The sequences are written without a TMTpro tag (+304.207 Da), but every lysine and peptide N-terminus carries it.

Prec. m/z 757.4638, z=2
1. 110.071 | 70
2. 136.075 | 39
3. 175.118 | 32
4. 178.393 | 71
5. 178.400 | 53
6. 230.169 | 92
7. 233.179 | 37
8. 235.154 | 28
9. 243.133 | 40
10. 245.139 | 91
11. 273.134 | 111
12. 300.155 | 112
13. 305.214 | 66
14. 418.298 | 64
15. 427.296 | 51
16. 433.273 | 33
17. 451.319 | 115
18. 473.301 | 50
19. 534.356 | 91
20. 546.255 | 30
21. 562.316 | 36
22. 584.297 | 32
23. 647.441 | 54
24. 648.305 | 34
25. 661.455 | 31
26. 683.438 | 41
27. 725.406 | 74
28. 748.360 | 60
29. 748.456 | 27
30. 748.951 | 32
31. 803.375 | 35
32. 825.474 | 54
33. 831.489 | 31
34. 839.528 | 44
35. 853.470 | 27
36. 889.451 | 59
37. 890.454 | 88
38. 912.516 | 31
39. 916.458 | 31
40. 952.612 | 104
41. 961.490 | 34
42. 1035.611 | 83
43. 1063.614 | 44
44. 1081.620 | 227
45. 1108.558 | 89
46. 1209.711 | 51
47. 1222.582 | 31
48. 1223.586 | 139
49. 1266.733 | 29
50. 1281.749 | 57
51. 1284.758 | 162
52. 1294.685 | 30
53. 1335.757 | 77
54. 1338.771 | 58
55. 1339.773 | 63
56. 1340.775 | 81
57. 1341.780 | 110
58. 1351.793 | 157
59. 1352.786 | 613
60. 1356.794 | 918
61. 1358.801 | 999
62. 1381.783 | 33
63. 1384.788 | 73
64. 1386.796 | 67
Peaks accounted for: no ion series assigned
Proposed sequence: no peptide assigned

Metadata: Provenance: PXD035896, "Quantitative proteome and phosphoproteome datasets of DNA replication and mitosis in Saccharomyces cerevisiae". The sample analysed here came from Saccharomyces cerevisiae. Sample details: strain: W303; material: cells; genotype: wild type; medium: YEPD (yeast extract, peptone, glucose); method: TMT isobaric labelling. Digest: trypsin. How were the ions fragmented? By HCD.